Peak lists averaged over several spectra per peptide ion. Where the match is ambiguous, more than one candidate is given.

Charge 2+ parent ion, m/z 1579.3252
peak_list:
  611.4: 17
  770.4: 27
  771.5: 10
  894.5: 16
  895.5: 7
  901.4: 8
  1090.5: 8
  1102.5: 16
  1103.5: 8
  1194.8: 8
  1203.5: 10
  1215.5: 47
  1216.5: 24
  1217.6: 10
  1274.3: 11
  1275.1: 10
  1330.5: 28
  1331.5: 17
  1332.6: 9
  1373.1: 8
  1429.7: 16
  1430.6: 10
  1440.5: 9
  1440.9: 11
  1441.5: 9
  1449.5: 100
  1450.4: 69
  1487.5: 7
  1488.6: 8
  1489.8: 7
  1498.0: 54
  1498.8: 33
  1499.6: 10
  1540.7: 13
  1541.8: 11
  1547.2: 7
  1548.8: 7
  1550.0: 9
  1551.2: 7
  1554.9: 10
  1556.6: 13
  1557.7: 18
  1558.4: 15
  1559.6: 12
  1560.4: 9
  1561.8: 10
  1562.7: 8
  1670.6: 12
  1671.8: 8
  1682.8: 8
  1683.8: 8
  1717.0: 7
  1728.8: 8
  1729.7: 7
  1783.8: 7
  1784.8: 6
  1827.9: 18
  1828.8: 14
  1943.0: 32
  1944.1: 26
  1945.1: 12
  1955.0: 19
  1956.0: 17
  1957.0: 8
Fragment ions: 611.4 b_6; 770.4 y_6; 771.5 y_6 iso1; 894.5 b_8; 895.5 b_8 iso1; 901.4 y_7; 1090.5 b_10; 1102.5 y_9; 1103.5 y_9 iso1; 1203.5 b_11; 1215.5 y_10; 1216.5 y_10 iso1; 1274.3 y_22 2+; 1330.5 y_11; 1331.5 y_11 iso1; 1429.7 y_12; 1430.6 y_12 iso1; 1449.5 y_26 2+; 1498.0 y_27 2+; 1540.7 y_13-NH3; 1541.8 y_13-NH3 iso1; 1557.7 y_13; 1670.6 y_14; 1728.8 b_16; 1729.7 b_16 iso1; 1783.8 y_15; 1784.8 y_15 iso1; 1827.9 b_17; 1828.8 b_17 iso1; 1943.0 b_18; 1944.1 b_18 iso1; 1955.0 y_17; 1956.0 y_17 iso1
Best hit: YPPGPVPWPVLGNLLQVDLSNMPYSLYK (firm)
Mods: none
Formula: C151H225N33O39S
Cleavages seen: 15 of 27
Order not fixed by the main ion series: P3-V6, P7-W8, P9-V10, G12-N13, S20-N21, P23-K28

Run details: The origin of the sample is Rattus norvegicus. Frag. method: CID. The fragment scans are low resolution (about ±0.5 m/z).